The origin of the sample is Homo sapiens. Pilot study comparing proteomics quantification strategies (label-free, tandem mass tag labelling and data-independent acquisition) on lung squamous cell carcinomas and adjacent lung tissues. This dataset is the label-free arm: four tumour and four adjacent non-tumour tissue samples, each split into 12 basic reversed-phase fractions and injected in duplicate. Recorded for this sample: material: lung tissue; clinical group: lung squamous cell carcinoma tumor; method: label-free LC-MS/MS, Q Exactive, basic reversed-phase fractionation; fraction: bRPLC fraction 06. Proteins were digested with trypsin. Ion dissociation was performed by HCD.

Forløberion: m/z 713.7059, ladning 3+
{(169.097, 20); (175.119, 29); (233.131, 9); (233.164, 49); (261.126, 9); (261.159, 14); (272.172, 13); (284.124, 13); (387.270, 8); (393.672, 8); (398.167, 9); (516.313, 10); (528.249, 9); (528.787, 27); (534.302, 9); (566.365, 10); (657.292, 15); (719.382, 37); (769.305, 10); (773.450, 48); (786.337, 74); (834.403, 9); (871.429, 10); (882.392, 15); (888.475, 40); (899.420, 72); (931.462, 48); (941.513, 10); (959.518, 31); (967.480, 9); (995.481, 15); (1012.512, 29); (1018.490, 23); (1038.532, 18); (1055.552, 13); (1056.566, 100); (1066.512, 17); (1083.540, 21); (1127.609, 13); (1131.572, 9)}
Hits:
- [+43.0058]-AREQEELLAPADGTVELVR	0.99
Molecular formula: C90H151N27O33
Calculated mass: 2138.0968 Da
Matched intensity: 69%
Protein's organism: Homo sapiens
Measured neutral mass: 2138.096 Da
Assigned peaks: [(169.097, "AP internal"), (175.119, "y1"), (284.124, "PAD internal"), (387.270, "y3"), (393.672, "b6²⁺"), (516.313, "y4"), (528.249, "b4"), (528.787, "y10²⁺"), (657.292, "b5"), (769.305, "b6-NH3"), (773.450, "y7"), (786.337, "b6"), (871.429, "a7"), (882.392, "b7-NH3"), (888.475, "y8"), (899.420, "b7"), (959.518, "y9"), (995.481, "b8-NH3"), (1012.512, "b8"), (1055.552, "a9"), (1056.566, "y10"), (1066.512, "b9-NH3"), (1083.540, "b9"), (1127.609, "y11")]